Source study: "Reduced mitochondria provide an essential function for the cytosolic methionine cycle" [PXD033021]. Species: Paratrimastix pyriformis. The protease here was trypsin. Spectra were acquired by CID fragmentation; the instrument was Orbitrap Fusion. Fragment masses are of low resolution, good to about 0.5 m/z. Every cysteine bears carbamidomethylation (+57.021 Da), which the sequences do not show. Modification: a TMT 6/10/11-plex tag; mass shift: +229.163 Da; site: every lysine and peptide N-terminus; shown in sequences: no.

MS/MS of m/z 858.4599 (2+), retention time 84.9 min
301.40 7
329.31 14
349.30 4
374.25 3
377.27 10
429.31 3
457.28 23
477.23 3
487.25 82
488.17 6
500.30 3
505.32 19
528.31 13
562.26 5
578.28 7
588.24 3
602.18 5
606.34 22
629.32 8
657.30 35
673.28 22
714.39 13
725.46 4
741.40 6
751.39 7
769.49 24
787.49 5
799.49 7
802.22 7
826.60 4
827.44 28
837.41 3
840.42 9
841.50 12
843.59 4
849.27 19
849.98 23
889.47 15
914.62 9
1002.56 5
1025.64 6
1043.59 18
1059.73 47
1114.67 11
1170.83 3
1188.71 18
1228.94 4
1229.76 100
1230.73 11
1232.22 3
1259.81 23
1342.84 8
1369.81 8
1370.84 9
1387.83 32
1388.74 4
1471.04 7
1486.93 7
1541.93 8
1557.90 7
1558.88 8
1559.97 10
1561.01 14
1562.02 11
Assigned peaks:
- 1229.76: b10
- 487.25: y4
- 1059.73: y10
- 657.30: b4
- 1387.83: y13
- 827.44: b6
- 457.28: b2
- 1259.81: y12
- 673.28: y6
- 849.27: p-H2O 2+
- 1043.59: b8
- 1188.71: y11
- 889.47: y8
- 329.31: b1
- 528.31: b3
- 714.39: b5
- 1230.73: b10 iso1
- 1114.67: b9
- 914.62: b7
- 1541.93: b13
- 1342.84: b11
- 629.32: a4
- 1369.81: y13-H2O
- 1471.04: b12
- 301.40: a1
- 799.49: a6
- 488.17: y4 iso1
- 1025.64: b8-H2O
- 1002.56: y9
- 602.18: y5
- 1388.74: y13 iso1
- 500.30: a3
- 429.31: a2
- 374.25: y3
Candidate: VQAEGLSEADLQAR
Conf.: 99%
Other possibilities: none close
Elemental formula: C69[13C]4H123N20[15N]O26
Calculated mass: 1714.9053 Da
Error: -0.0 ppm
Bonds covered: 13 of 13
Measured neutral mass: 1714.905 Da